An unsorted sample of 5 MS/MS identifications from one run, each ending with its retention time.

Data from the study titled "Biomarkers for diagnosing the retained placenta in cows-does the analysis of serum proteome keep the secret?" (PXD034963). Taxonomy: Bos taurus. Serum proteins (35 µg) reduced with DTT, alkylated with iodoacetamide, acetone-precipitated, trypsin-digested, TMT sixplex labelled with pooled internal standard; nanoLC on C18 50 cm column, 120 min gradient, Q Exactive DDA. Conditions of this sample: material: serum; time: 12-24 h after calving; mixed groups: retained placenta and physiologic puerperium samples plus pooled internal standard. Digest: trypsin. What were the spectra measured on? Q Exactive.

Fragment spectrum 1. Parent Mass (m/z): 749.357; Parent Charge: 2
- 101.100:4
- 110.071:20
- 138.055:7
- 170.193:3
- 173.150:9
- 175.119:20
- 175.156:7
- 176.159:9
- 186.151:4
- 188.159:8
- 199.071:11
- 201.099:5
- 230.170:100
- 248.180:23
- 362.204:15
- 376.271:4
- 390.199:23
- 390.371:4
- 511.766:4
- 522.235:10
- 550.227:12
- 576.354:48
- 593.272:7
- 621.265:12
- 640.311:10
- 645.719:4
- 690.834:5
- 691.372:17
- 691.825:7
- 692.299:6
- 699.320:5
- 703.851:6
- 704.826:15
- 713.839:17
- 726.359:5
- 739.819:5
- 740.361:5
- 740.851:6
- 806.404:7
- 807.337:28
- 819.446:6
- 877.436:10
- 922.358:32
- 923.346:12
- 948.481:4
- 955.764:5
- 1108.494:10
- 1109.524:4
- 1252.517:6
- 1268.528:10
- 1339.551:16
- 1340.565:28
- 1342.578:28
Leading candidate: (+229.16)-C(+57.02)C(+57.02)AADDK(+229.16)EA
Certainty: 0.99
Peak annotations: tag ion (230.170), a(1) (362.204), b(1) (390.199), a(2) (522.235), b(2) (550.227), y(3) (576.354), a(3) (593.272), b(3) (621.265), b(7)(2+) (640.311), y(4) (691.372), b(4) (692.299), b(8)(2+) (704.826), prec-H2O(2+) (740.361), prec-NH3(2+) (740.851), y(5) (806.404), b(5) (807.337), y(6) (877.436), b(6) (922.358), y(7) (948.481), y(8) (1108.494)
Eluted at 44.0 min

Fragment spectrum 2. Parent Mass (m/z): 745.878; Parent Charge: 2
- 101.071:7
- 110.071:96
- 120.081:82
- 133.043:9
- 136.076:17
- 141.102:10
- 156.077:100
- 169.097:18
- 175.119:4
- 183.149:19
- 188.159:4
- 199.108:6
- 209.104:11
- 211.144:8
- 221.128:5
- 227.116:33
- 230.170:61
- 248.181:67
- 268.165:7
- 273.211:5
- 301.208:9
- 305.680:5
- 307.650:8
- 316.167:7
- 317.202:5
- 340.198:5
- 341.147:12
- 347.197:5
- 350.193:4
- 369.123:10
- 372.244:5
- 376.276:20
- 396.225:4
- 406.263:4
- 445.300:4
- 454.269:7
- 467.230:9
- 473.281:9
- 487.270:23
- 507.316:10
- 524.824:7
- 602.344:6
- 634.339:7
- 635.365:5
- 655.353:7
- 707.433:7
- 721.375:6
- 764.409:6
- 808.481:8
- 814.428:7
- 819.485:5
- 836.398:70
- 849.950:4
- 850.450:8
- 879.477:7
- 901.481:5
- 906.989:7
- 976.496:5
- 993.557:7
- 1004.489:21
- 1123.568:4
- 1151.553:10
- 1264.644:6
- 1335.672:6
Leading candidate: (+229.16)-AADFSDPAFLAH
Certainty: 0.99
Peak annotations: imm(H) (110.071), imm(F) (120.081), int. PA-CO (141.102), y(1) (156.077), int. PA (169.097), y(2)-H2O (209.104), y(2) (227.116), tag ion (230.170), a(1) (273.211), b(1) (301.208), int. PAF (316.167), y(3) (340.198), b(2) (372.244), b(3) (487.270), b(4) (634.339), y(6) (655.353), b(5) (721.375), b(6) (836.398), a(8) (976.496), b(8) (1004.489), a(9) (1123.568), b(9) (1151.553), b(10) (1264.644), b(11) (1335.672)
Eluted at 81.8 min

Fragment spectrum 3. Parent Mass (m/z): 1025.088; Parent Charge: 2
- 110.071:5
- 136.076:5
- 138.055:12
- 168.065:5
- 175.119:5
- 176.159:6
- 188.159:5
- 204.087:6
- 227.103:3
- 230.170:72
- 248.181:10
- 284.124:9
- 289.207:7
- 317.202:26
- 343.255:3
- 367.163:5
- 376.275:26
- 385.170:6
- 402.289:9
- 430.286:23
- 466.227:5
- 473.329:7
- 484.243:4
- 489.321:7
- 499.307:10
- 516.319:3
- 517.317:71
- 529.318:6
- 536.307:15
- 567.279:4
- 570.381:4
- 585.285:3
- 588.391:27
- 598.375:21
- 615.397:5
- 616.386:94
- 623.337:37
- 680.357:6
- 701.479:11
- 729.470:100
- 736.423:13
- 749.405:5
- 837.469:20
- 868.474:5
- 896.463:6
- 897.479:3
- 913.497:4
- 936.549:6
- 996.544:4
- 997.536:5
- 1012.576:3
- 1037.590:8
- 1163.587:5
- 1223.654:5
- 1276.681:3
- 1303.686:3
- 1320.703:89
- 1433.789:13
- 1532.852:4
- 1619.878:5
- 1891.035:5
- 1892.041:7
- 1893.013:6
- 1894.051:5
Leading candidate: (+229.16)-SLSVIPGETVTISC(+57.02)K(+229.16)
Certainty: 0.99
Peak annotations: tag ion (230.170), int. PGE (284.124), a(1) (289.207), b(1) (317.202), y(1) (376.275), int. PGET (385.170), a(2) (402.289), b(2) (430.286), int. PGETV (484.243), a(3) (489.321), b(3)-H2O (499.307), b(3) (517.317), y(2) (536.307), int. PGETVT (585.285), a(4) (588.391), b(4)-H2O (598.375), b(4) (616.386), y(3) (623.337), a(5) (701.479), b(5) (729.470), y(4) (736.423), y(5) (837.469), y(7) (1037.590), y(9) (1223.654), y(10)-NH3 (1303.686), y(10) (1320.703), y(11) (1433.789), y(12) (1532.852), y(13) (1619.878)
Eluted at 81.5 min

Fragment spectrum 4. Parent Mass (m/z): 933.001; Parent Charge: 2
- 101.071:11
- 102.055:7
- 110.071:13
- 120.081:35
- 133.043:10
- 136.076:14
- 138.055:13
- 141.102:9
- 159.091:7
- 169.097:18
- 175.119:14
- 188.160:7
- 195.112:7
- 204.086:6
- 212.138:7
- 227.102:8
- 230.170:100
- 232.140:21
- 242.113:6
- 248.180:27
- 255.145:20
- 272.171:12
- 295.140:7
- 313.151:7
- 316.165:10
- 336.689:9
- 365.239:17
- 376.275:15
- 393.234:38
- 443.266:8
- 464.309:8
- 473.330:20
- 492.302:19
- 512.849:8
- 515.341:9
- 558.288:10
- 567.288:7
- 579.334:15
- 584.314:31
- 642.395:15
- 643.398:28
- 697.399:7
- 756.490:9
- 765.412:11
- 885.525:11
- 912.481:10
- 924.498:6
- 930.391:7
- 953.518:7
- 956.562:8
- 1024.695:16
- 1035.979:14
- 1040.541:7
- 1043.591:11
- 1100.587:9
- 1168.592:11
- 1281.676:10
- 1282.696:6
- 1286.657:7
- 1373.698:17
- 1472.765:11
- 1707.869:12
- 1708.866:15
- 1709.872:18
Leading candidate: (+229.16)-YVSWFQQIPGSAPR
Certainty: 0.99
Peak annotations: imm(Q) (101.071), imm(F) (120.081), imm(Y) (136.076), imm(W) (159.091), y(1) (175.119), tag ion (230.170), int. PGS (242.113), y(2)-NH3 (255.145), y(2) (272.171), int. PGSA (313.151), a(1) (365.239), b(1) (393.234), a(2) (464.309), b(2) (492.302), y(6)-NH3 (567.288), b(3) (579.334), y(6) (584.314), y(7) (697.399), b(4) (765.412), b(5) (912.481), y(9) (953.518), b(6) (1040.541), y(10) (1100.587), b(7) (1168.592), b(8) (1281.676), y(11) (1286.657), y(12) (1373.698), y(13) (1472.765)
Eluted at 89.1 min

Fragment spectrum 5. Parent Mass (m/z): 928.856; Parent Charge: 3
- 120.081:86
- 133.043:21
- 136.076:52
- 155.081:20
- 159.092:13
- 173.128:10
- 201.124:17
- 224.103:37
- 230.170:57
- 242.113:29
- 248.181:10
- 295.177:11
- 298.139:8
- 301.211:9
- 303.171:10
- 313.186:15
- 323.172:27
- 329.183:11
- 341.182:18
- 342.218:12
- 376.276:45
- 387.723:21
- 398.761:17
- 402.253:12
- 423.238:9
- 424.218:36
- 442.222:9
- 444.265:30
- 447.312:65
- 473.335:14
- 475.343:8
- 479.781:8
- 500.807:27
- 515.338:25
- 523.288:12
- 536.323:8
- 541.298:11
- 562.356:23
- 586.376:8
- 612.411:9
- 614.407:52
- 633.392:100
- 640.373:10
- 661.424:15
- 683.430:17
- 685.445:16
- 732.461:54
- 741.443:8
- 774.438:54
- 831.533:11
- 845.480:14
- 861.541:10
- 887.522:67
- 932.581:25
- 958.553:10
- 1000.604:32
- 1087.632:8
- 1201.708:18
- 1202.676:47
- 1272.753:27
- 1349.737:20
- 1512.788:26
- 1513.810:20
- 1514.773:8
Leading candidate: (+229.16)-ATLVC(+57.02)LISDFYPGSVTVVWK(+229.16)A
Certainty: 0.99
Peak annotations: imm(F) (120.081), imm(C(cam)) (133.043), imm(Y) (136.076), int. PG (155.081), imm(W) (159.092), int. IS-CO (173.128), int. IS (201.124), int. PGS-H2O (224.103), tag ion (230.170), int. PGS (242.113), b(1) (301.211), int. PGSV (341.182), b(2) (402.253), y(2) (447.312), b(3) (515.338), int. PGSVTV (541.298), b(4) (614.407), y(3) (633.392), y(4) (732.461), b(5) (774.438), y(5) (831.533), b(6) (887.522), y(6) (932.581), b(7) (1000.604), b(8) (1087.632), b(9) (1202.676), y(10) (1272.753), b(10) (1349.737), b(11) (1512.788)
Eluted at 120.5 min